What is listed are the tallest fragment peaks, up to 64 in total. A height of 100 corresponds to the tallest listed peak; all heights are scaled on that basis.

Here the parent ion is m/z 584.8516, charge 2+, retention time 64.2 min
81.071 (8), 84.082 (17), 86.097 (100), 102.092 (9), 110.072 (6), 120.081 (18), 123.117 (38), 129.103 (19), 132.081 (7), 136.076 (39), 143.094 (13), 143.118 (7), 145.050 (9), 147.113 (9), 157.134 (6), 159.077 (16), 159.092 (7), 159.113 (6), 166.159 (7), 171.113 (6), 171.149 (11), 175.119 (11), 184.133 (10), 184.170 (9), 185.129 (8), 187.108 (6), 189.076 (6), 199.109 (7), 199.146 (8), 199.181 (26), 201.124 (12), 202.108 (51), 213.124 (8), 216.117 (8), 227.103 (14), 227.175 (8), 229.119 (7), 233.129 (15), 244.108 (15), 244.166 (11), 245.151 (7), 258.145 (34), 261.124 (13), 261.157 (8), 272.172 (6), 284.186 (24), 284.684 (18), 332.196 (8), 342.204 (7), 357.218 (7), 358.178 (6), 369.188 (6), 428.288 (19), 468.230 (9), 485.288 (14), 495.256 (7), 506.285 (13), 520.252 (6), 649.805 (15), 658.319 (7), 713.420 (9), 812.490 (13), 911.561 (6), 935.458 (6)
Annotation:
| m/z | ion |
|---|---|
| 84.082 | imm K-NH3 |
| 86.097 | imm L/I |
| 129.103 | y1-H2O |
| 147.113 | y1 |
| 159.077 | b2 |
| 258.145 | b3 |
| 357.218 | b4 |
| 428.288 | y4 |
| 713.420 | y7 |
| 812.490 | y8 |
| 911.561 | y9 |
Proposed peptides:
1) SAVVVDGLPALK (99%)
Modified residues: none; Error: +2.0 ppm; Intensity explained: 29%; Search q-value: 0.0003; Protein: Uncharacterized protein (Esi_0015_0028, D8LFG8); Protein's organism: Ectocarpus siliculosus

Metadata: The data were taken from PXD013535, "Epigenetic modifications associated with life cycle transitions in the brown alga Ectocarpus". Sample organism: Ectocarpus siliculosus. Experimental condition: strain: Ec32; material: histones from isolated nuclei; extract: acid-extracted histones, SDS-PAGE gel band, protease digest. Digestion protease: trypsin. Which instrument and fragmentation? Q Exactive HF-X and HCD.